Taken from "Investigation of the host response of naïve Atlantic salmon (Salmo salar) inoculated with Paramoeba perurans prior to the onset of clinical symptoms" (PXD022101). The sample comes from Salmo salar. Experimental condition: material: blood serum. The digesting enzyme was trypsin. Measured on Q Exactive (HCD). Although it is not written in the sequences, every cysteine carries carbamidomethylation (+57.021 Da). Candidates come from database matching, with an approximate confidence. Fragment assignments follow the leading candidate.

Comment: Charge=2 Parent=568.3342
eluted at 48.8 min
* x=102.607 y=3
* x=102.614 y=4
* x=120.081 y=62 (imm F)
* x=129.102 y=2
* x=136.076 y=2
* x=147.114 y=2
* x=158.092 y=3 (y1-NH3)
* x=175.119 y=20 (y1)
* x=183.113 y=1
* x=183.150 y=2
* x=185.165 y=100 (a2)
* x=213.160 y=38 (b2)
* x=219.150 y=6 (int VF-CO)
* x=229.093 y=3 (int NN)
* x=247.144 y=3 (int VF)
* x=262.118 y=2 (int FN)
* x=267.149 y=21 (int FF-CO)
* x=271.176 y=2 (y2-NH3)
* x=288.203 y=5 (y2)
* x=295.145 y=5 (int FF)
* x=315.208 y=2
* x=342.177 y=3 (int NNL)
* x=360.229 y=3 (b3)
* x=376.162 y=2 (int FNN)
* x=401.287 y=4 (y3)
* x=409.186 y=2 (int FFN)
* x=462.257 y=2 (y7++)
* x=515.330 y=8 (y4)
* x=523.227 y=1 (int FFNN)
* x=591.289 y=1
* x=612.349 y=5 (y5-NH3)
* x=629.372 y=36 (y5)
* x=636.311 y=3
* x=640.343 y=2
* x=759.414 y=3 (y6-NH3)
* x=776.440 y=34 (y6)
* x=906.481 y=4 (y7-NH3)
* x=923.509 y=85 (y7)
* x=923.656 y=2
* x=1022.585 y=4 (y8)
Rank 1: LVFFNNLLR
Posterior probability: 0.99
PTMs: none | Molecular formula: C55H86N14O12 | Precursor error: -1.0 ppm | Explained intensity: 95% | Precursor neutral mass: 1134.654 Da | Order taken from the database: none